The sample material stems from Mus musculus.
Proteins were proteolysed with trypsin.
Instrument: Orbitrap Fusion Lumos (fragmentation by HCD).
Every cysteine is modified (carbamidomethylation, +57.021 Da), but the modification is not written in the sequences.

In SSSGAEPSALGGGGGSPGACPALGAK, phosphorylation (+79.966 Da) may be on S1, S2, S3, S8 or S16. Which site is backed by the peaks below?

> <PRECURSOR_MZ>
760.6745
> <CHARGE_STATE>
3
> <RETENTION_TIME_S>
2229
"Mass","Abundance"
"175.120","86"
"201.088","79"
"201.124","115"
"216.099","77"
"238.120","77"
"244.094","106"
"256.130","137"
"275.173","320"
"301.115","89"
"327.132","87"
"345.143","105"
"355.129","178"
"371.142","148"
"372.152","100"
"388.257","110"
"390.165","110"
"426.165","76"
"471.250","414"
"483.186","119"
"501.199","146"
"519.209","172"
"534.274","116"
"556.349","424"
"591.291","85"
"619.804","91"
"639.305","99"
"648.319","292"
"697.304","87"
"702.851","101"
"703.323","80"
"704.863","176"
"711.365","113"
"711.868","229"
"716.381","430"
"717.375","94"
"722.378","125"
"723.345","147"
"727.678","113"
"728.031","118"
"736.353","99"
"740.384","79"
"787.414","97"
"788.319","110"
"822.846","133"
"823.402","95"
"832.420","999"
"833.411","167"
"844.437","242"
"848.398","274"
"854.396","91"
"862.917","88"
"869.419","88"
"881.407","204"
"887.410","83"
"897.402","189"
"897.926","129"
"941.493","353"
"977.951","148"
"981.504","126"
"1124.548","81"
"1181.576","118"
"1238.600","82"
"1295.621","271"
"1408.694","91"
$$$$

The evidence from y16++ at 697.304 and b10+ at 887.410 fits S16 and not S8. It is S16, and not S3, that fits b5+ at 390.165, b6+ at 519.209 and y20++ at 881.407. Ion evidence (b5+ at 390.165, b6+ at 519.209 and y20++ at 881.407) fits S16, not S2. S16 is the modified position, so the peptide reads SSSGAEPSALGGGGGS[Phospho]PGACPALGAK.

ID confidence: very strong
Fragment ions: 201.088 is AE internal, 201.124 is y2-NH3+, 216.099 is SGA internal, 238.120 is PSA-H2O internal, 244.094 is b3-H2O+, 256.130 is PSA internal, 275.173 is y3+, 301.115 is b4-H2O+, 345.143 is SGAE internal, 372.152 is b5-H2O+, 388.257 is y4+, 390.165 is b5+, 471.250 is y10++, 501.199 is b6-H2O+, 519.209 is b6+, 534.274 is y12-H3PO4++, 556.349 is y6+, 591.291 is y14-H3PO4++, 619.804 is y15-H3PO4++, 648.319 is y16-H3PO4++, 697.304 is y16++, 704.863 is y17-H3PO4++, 716.381 is y7+, 787.414 is y8+, 832.420 is y20-H3PO4++, 844.437 is y9+, 881.407 is y20++, 887.410 is b10+, 941.493 is y10+, 1124.548 is y13-H3PO4+, 1181.576 is y14-H3PO4+, 1238.600 is y15-H3PO4+, 1295.621 is y16-H3PO4+